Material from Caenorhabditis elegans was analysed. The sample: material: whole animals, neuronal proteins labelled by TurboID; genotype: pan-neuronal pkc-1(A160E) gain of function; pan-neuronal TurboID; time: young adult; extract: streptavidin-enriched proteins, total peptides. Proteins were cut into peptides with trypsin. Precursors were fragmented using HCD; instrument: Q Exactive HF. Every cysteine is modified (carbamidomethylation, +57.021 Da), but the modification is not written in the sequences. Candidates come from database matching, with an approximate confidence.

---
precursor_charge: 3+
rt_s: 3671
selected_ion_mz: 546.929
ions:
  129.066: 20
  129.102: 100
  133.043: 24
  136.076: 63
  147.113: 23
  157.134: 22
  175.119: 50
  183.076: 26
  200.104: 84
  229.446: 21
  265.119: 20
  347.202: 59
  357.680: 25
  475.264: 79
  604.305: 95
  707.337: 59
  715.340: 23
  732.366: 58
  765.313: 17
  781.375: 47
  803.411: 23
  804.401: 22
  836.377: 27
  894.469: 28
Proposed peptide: KSFTQDEAQEQATR - 0.99
Formula: C67H107N21O27 | Theoretical neutral mass: 1637.7645 Da | Explained intensity: 57% | Bonds covered: 7 of 13 | Source protein: Eukaryotic translation initiation factor 3 subunit A (egl-45, P34339) | Protein positions: 317-330 | Precursor neutral mass: 1637.765 Da
Marked peaks: y(5) at 604.305, int. AQ at 200.104, y(4) at 475.264, y(3) at 347.202, b(6) at 707.337, y(6) at 732.366, y(1) at 175.119, b(7) at 836.377, y(6)-H2O++ at 357.680, y(6)-NH3 at 715.340, y(7) at 803.411